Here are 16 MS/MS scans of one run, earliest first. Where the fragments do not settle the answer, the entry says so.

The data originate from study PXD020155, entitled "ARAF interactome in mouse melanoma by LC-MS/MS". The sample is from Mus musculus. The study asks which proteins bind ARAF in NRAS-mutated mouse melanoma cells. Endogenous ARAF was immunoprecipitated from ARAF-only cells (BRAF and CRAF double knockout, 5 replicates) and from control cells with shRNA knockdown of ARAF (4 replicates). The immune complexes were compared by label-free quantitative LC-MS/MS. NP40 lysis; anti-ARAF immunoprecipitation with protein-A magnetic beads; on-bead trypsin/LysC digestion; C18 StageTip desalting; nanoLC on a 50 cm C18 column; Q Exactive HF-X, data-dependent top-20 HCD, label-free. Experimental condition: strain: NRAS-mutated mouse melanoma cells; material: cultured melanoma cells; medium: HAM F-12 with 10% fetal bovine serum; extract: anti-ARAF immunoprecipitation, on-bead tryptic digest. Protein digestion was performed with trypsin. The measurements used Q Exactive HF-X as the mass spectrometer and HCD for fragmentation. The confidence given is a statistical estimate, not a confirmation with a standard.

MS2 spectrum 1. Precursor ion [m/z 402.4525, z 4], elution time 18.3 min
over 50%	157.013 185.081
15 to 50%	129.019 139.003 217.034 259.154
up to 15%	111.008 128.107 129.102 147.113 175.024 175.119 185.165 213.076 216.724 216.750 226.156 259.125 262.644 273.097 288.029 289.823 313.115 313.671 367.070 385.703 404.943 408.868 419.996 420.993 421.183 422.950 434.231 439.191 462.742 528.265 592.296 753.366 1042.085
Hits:
- AEHTLMGPGGSTHRR (confidence 90%)
Calculated mass: 1605.7794 Da
Precursor error: +0.9 ppm
Protein match: ARF GTPase-activating protein GIT1 (Git1, Q68FF6)
Observed mass: 1605.781 Da
Fragment annotation:
m/z 175.119: y(1)
m/z 385.703: y(7)++
m/z 434.231: y(8)++
m/z 289.823: y(8)+++
m/z 462.742: y(9)++
m/z 528.265: y(10)++
m/z 439.191: b(4)
m/z 421.183: b(4)-H2O

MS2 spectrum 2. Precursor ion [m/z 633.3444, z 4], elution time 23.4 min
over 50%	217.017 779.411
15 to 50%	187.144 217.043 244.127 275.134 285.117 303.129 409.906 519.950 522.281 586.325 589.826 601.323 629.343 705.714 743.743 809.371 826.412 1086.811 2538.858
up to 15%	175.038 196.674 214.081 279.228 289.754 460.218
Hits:
- SSGALSVDKKPTSTKPSSSAPRVSR (confidence 60%)
Observed mass: 2529.348 Da
Fragment annotation:
m/z 522.281: y(10)++
m/z 779.411: y(15)++
m/z 519.950: y(15)+++
m/z 705.714: y(20)+++
m/z 589.826: y(23)++++
m/z 303.129: b(4)
m/z 586.325: b(12)++
m/z 214.081: b(3)-H2O
m/z 285.117: b(4)-H2O
m/z 275.134: a(4)
m/z 244.127: internal DK

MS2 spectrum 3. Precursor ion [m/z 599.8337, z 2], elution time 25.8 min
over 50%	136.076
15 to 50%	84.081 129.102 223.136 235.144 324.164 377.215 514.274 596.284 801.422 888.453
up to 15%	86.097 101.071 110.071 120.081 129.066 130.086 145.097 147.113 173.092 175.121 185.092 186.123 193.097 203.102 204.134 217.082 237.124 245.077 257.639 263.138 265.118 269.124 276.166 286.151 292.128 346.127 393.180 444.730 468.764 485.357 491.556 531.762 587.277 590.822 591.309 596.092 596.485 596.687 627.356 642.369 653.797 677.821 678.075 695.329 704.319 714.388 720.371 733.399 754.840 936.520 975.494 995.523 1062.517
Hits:
- YVSVRDFKGK (confidence 90%)
Calculated mass: 1197.6506 Da
Precursor error: +1.9 ppm
Protein match: Activated RNA polymerase II transcriptional coactivator p15 (Sub1, P11031)
Observed mass: 1197.653 Da
Fragment annotation:
m/z 147.113: y(1)
m/z 204.134: y(2)
m/z 936.520: y(8)
m/z 468.764: y(8)++
m/z 263.138: b(2)
m/z 720.371: b(6)
m/z 995.523: b(8)
m/z 129.102: y(1)-H2O
m/z 130.086: y(1)-NH3
m/z 186.123: y(2)-H2O
m/z 733.399: y(6)-NH3
m/z 235.144: a(2)
m/z 590.822: prec-H2O++
m/z 591.309: prec-NH3++
m/z 84.081: immonium K-NH3
m/z 120.081: immonium F
m/z 136.076: immonium Y
Probably mixed in: AGYTTDESSSSSLHTTR/3 at m/z 600.61, with b(2) 129.066, y(1) 175.121, y(2) 276.166, b(3) 292.128, y(3) 377.215, y(4) 514.274, y(5) 627.356, y(6) 714.388, y(7) 801.422, y(8) 888.453, y(10) 1062.517

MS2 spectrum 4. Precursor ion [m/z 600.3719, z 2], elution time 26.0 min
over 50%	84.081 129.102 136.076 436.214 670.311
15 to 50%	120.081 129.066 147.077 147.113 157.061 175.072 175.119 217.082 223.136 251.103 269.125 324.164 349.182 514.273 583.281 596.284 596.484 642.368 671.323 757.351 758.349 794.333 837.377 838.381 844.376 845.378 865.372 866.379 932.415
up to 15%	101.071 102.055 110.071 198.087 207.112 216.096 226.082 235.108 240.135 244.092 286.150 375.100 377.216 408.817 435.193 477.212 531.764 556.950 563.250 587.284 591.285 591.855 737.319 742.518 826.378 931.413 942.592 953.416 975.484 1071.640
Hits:
- KEAEIIKQLK (confidence 90%)
Calculated mass: 1198.7285 Da
Precursor error: +0.6 ppm
Protein match: E3 ubiquitin-protein ligase BRE1A (Rnf20, Q5DTM8)
Observed mass: 1198.729 Da
Fragment annotation:
m/z 147.113: y(1)
m/z 742.518: y(6)
m/z 942.592: y(8)
m/z 1071.640: y(9)
m/z 129.102: y(1)-H2O
m/z 240.135: b(2)-H2O
m/z 591.855: prec-NH3++
m/z 84.081: immonium K-NH3
m/z 101.071: immonium Q
m/z 102.055: immonium E
Probably mixed in: DYRQSSGASSSSFSSSR/3 at m/z 599.27, with y(1) 175.119, y(3) 349.182, y(4) 436.214, y(5) 583.281, y(6) 670.311, b(6) 737.319, y(7) 757.351, y(8) 844.376, y(9) 931.413

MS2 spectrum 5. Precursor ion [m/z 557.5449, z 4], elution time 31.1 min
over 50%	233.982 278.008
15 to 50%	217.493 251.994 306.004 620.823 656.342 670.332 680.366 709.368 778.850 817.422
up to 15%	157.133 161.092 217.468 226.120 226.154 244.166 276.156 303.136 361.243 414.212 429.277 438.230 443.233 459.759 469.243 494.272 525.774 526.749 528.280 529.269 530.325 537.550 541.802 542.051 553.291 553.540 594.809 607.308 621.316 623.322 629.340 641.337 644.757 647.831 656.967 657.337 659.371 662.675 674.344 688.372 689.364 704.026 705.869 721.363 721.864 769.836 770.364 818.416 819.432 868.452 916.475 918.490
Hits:
- TSFRPVEVAGQHGGRSAETLK (confidence 99%)
Calculated mass: 2226.1505 Da
Precursor error: -0.0 ppm
Protein match: Protein CASC3 (Casc3, Q8K3W3)
Observed mass: 2226.150 Da
Fragment annotation:
m/z 361.243: y(3)
m/z 918.490: y(9)
m/z 459.759: y(9)++
m/z 528.280: y(10)++
m/z 620.823: y(12)++
m/z 414.212: y(12)+++
m/z 656.342: y(13)++
m/z 705.869: y(14)++
m/z 868.452: y(17)++
m/z 680.366: y(19)+++
m/z 709.368: y(20)+++
m/z 688.372: b(6)
m/z 817.422: b(7)
m/z 916.475: b(8)
m/z 494.272: b(9)++
m/z 647.831: y(13)-NH3++
m/z 161.092: a(2)
m/z 553.291: prec-NH3++++
m/z 553.540: prec-NH3++++ 13C
Probably mixed in: RTGQPM[Oxidation]IHIYLDKETGKPK/4 at m/z 557.80, with y(2) 244.166, y(4) 429.277, b(4) 443.233, y(5) 530.325, y(6) 659.371

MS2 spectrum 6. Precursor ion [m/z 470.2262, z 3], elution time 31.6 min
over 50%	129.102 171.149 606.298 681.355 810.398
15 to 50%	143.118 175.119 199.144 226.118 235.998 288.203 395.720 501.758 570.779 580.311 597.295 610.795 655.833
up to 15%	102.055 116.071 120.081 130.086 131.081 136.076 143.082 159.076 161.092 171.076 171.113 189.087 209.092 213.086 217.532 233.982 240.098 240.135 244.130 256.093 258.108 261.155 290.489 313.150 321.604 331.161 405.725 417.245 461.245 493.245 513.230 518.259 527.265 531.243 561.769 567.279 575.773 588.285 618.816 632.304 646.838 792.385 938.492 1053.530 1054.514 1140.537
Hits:
- STSMPDSGRPAFR (confidence 90%)
Calculated mass: 1407.6565 Da
Precursor error: +0.2 ppm
Protein match: Cyclin-dependent kinase 16 (Cdk16, Q04735)
Observed mass: 1407.657 Da
Fragment annotation:
m/z 175.119: y(1)
m/z 395.720: y(7)++
m/z 501.758: y(9)++
m/z 567.279: y(10)++
m/z 610.795: y(11)++
m/z 189.087: b(2)
m/z 493.245: y(9)-NH3++
m/z 171.076: b(2)-H2O
m/z 258.108: b(3)-H2O
m/z 161.092: a(2)
m/z 120.081: immonium F

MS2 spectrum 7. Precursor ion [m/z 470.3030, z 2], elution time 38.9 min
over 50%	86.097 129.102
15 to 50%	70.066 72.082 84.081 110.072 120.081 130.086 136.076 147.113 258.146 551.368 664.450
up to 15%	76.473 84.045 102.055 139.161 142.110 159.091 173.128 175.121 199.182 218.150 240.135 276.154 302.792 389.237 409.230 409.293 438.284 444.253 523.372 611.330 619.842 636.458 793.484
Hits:
- RLPALLEK (confidence 98%)
Calculated mass: 938.5913 Da
Precursor error: +0.2 ppm
Observed mass: 938.591 Da
Fragment annotation:
m/z 147.113: y(1)
m/z 276.154: y(2)
m/z 389.237: y(3)
m/z 438.284: b(4)
m/z 551.368: b(5)
m/z 664.450: b(6)
m/z 793.484: b(7)
m/z 129.102: y(1)-H2O
m/z 130.086: y(1)-NH3
m/z 258.146: y(2)-H2O
m/z 523.372: a(5)
m/z 636.458: a(6)
m/z 70.066: immonium P
m/z 84.045: immonium E-H2O
m/z 84.081: immonium K-NH3
m/z 86.097: immonium L/I
m/z 102.055: immonium E

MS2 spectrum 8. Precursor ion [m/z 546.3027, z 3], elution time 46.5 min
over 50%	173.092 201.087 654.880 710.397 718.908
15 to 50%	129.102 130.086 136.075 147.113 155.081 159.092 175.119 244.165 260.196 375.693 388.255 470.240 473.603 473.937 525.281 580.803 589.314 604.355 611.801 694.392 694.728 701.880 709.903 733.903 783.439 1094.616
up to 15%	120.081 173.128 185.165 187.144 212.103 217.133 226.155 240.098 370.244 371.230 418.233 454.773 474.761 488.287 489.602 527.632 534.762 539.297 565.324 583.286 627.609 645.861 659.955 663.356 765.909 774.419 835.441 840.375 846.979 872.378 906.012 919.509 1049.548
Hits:
- AEQTIWNRLHQLK (confidence 99%)
Calculated mass: 1635.8845 Da
Precursor error: +1.1 ppm
Protein match: Mitochondrial tRNA methylthiotransferase CDK5RAP1 (Cdk5rap1, Q8BTW8)
Observed mass: 1635.886 Da
Fragment annotation:
m/z 147.113: y(1)
m/z 260.196: y(2)
m/z 388.255: y(3)
m/z 454.773: y(7)++
m/z 1094.616: y(8)
m/z 604.355: y(9)++
m/z 654.880: y(10)++
m/z 718.908: y(11)++
m/z 201.087: b(2)
m/z 129.102: y(1)-H2O
m/z 130.086: y(1)-NH3
m/z 370.244: y(3)-H2O
m/z 371.230: y(3)-NH3
m/z 539.297: y(8)-NH3++
m/z 709.903: y(11)-H2O++
m/z 710.397: y(11)-NH3++
m/z 774.419: y(12)-H2O++
m/z 173.092: a(2)
m/z 159.092: immonium W

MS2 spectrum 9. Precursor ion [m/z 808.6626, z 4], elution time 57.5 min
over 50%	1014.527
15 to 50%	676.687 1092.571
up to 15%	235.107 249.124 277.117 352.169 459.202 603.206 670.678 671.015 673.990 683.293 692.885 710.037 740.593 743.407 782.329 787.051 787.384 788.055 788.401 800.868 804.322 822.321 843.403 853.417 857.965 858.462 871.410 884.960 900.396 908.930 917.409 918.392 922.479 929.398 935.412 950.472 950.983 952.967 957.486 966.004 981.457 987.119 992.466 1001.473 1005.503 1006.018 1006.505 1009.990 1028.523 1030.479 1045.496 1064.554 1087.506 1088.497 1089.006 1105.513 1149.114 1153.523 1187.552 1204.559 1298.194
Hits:
- SFNSDSPSIIGVPSETQTSPVERYPGRPVK (confidence 90%)
Calculated mass: 3230.6208 Da
Precursor error: +0.2 ppm
Protein match: Uncharacterized protein KIAA1958 homolog (Q8C4P0)
Observed mass: 3230.621 Da
Fragment annotation:
m/z 692.885: y(12)++
m/z 743.407: y(13)++
m/z 857.965: y(15)++
m/z 922.479: y(16)++
m/z 966.004: y(17)++
m/z 1014.527: y(18)++
m/z 676.687: y(18)+++
m/z 1092.571: y(20)++
m/z 1149.114: y(21)++
m/z 235.107: b(2)
m/z 822.321: b(8)
m/z 935.412: b(9)
m/z 1105.513: b(11)
m/z 957.486: y(17)-NH3++
m/z 1006.018: y(18)-NH3++
m/z 804.322: b(8)-H2O
m/z 917.409: b(9)-H2O
m/z 918.392: b(9)-NH3
m/z 1030.479: b(10)-H2O
m/z 1087.506: b(11)-H2O
m/z 1088.497: b(11)-NH3
m/z 1187.552: b(12)-NH3
m/z 858.462: y(15)++ 13C

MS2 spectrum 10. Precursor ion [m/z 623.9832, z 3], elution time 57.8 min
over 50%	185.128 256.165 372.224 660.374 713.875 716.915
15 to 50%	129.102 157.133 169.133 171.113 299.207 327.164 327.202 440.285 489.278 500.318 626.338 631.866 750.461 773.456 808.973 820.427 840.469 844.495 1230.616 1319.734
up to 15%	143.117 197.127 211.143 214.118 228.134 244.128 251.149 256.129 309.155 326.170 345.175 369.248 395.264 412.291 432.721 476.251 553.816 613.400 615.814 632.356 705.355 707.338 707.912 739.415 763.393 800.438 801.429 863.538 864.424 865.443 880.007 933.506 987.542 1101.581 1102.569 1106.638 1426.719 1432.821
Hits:
- KDWYDVKAPAM[Oxidation]FNIR (confidence 60%)
Observed mass: 1868.928 Da
Fragment annotation:
m/z 864.424: y(7)
m/z 432.721: y(7)++
m/z 244.128: b(2)
m/z 632.356: y(5)-CH4SO
m/z 800.438: y(7)-CH4SO
Probably mixed in: LAAAILGGVDQIHIKPGAK/3 at m/z 624.71, with b(2) 185.128, b(3) 256.165, b(4) 327.202, y(4) 372.224, b(5) 440.285, y(5) 500.318, y(6) 613.400, y(7) 750.461, y(10) 1106.638, y(14) 1432.821

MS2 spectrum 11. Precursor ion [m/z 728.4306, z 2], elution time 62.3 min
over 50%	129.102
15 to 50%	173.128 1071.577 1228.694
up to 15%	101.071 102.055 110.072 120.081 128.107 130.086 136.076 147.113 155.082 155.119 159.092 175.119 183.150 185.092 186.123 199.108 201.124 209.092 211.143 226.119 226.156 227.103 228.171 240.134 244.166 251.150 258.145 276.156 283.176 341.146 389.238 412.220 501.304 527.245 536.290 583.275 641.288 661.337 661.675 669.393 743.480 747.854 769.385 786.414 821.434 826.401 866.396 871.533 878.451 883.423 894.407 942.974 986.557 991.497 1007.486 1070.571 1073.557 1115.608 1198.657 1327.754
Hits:
- KVLEDQLTQILR (confidence 90%)
Calculated mass: 1454.8457 Da
Precursor error: +0.7 ppm
Protein match: HECT domain E3 ubiquitin protein ligase 4 (Hectd4, E9Q2E4)
Observed mass: 1454.847 Da
Fragment annotation:
m/z 175.119: y(1)
m/z 743.480: y(6)
m/z 871.533: y(7)
m/z 986.557: y(8)
m/z 1115.608: y(9)
m/z 1228.694: y(10)
m/z 1327.754: y(11)
m/z 228.171: b(2)
m/z 211.143: b(2)-NH3
m/z 101.071: immonium Q
m/z 102.055: immonium E

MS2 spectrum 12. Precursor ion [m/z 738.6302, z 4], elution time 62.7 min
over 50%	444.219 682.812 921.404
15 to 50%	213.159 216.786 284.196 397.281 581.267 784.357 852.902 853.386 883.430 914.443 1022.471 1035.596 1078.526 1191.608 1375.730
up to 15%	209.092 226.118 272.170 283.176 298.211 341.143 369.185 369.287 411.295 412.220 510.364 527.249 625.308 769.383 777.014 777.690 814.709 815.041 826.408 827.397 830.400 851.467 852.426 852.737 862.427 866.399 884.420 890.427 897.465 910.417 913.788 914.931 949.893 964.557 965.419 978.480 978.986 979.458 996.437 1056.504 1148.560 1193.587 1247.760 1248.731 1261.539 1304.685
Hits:
- LVALLLARQPGDPGADPRDPDPGADPGDR (confidence 90%)
Calculated mass: 2950.4897 Da
Precursor error: +0.7 ppm
Protein match: A-kinase anchoring protein 17A (Akap17a, A0AAA9WW07)
Observed mass: 2950.492 Da
Fragment annotation:
m/z 444.219: y(4)
m/z 784.357: y(8)
m/z 996.437: y(10)
m/z 682.812: y(13)++
m/z 777.014: y(23)+++
m/z 814.709: y(24)+++
m/z 913.788: y(27)+++
m/z 213.159: b(2)
m/z 284.196: b(3)
m/z 397.281: b(4)
m/z 510.364: b(5)
m/z 369.287: a(4)
m/z 226.118: internal PGA
m/z 298.211: internal ALL
m/z 341.143: internal DPGA
m/z 369.185: internal DPR
m/z 411.295: internal ALLL
m/z 581.267: internal PRDPD
m/z 815.041: y(24)+++ 13C

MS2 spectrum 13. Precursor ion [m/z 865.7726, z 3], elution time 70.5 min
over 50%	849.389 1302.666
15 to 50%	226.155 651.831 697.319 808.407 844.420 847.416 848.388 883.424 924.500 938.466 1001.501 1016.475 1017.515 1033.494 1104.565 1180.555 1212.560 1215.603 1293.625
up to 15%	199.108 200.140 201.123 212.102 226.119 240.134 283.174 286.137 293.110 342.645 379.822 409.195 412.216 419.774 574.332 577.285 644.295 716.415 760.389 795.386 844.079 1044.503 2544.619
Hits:
- QAGFKESDVAFIPTSGLSGENLTAR (confidence 90%)
Calculated mass: 2594.2976 Da
Precursor error: -0.6 ppm
Protein match: HBS1-like protein (Hbs1l, Q69ZS7)
Observed mass: 2594.296 Da
Fragment annotation:
m/z 574.332: y(5)
m/z 760.389: y(7)
m/z 847.416: y(8)
m/z 1017.515: y(10)
m/z 1104.565: y(11)
m/z 1302.666: y(13)
m/z 651.831: y(13)++
m/z 1033.494: b(10)
m/z 1180.555: b(11)
m/z 1293.625: b(12)
m/z 808.407: y(16)-H2O++
m/z 644.295: b(6)-NH3
m/z 1016.475: b(10)-NH3
m/z 938.466: b(19)-NH3++
m/z 199.108: internal PT
m/z 201.123: internal LS
m/z 286.137: internal DVA

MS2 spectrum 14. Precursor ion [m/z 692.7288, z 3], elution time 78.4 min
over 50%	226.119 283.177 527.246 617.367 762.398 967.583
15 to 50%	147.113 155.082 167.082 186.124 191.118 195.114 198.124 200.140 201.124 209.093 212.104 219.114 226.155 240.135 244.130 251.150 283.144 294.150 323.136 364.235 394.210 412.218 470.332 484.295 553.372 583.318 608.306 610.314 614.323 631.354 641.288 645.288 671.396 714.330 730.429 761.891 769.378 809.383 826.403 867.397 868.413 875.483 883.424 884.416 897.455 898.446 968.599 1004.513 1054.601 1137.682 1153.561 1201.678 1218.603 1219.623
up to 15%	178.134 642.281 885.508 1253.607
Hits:
- KGLAFNMIEVDKLPLLM[Oxidation]K (confidence 90%)
Calculated mass: 2075.1523 Da
Precursor error: +5.9 ppm
Protein match: ATP-dependent RNA helicase DDX25 (Ddx25, Q9QY15)
Observed mass: 2075.165 Da
Fragment annotation:
m/z 147.113: y(1)
m/z 294.150: y(2)
m/z 617.367: y(5)
m/z 1201.678: y(10)
m/z 186.124: b(2)
m/z 631.354: b(6)
m/z 762.398: b(7)
m/z 875.483: b(8)
m/z 1004.513: b(9)
m/z 1218.603: b(11)
m/z 553.372: y(5)-CH4SO
m/z 1137.682: y(10)-CH4SO
m/z 614.323: b(6)-NH3
m/z 671.396: prec-CH4SO+++

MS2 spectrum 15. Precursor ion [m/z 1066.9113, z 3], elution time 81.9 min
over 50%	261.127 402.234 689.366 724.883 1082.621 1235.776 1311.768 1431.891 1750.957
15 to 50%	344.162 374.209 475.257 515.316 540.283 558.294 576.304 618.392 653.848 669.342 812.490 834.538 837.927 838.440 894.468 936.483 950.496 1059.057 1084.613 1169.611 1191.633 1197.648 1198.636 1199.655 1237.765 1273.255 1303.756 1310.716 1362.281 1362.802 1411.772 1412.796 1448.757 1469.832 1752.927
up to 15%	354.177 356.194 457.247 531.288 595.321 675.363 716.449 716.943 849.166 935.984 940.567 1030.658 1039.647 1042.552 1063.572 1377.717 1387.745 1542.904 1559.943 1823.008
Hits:
- VLNATVQRTADHAAPEITLDPLEIVGGEIR (confidence 90%)
Calculated mass: 3197.7044 Da
Precursor error: +2.4 ppm
Protein match: HECT domain E3 ubiquitin protein ligase 4 (Hectd4, E9Q2E4)
Observed mass: 3197.712 Da
Fragment annotation:
m/z 531.288: y(5)
m/z 1082.621: y(10)
m/z 1197.648: y(11)
m/z 1310.716: y(12)
m/z 1411.772: y(13)
m/z 1750.957: y(16)
m/z 1169.611: b(11)
m/z 653.848: b(12)++
m/z 1377.717: b(13)
m/z 689.366: b(13)++
m/z 1448.757: b(14)
m/z 724.883: b(14)++
m/z 837.927: b(16)++
m/z 894.468: b(17)++
m/z 1059.057: b(20)++
m/z 457.247: y(4)-NH3
m/z 576.304: b(11)-H2O++
m/z 935.984: b(18)-H2O++
m/z 936.483: b(18)-NH3++
m/z 669.342: internal PEITLD
Probably mixed in: IM[Oxidation]LTTPQQIQLNQLQPVPVVKPTVLPGTK/3 at m/z 1066.62, with b(2) 261.127, b(3) 374.209, y(4) 402.234, b(4) 475.257, y(5) 515.316, y(8) 812.490, y(10) 1039.647, b(9) 1042.552, y(12) 1235.776, y(14) 1431.891, y(15) 1559.943

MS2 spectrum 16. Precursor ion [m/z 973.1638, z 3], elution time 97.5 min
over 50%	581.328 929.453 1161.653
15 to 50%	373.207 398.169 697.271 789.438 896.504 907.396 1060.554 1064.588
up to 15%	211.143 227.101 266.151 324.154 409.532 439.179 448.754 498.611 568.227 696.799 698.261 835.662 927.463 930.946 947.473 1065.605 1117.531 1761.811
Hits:
- AYYLEPLPLPPEDEEPPAPALLEPEK (confidence 90%)
Calculated mass: 2916.4685 Da
Precursor error: +0.4 ppm
Protein match: Mediator of RNA polymerase II transcription subunit 12 (Med12, A2AGH6)
Observed mass: 2916.470 Da
Fragment annotation:
m/z 373.207: y(3)
m/z 896.504: y(8)
m/z 448.754: y(8)++
m/z 1064.588: y(10)
m/z 1161.653: y(11)
m/z 581.328: y(11)++
m/z 929.453: y(17)++
m/z 398.169: b(3)
m/z 947.473: b(8)
m/z 1060.554: b(9)
m/z 211.143: internal PL
m/z 227.101: internal EP
m/z 324.154: internal PPE
m/z 439.179: internal PPED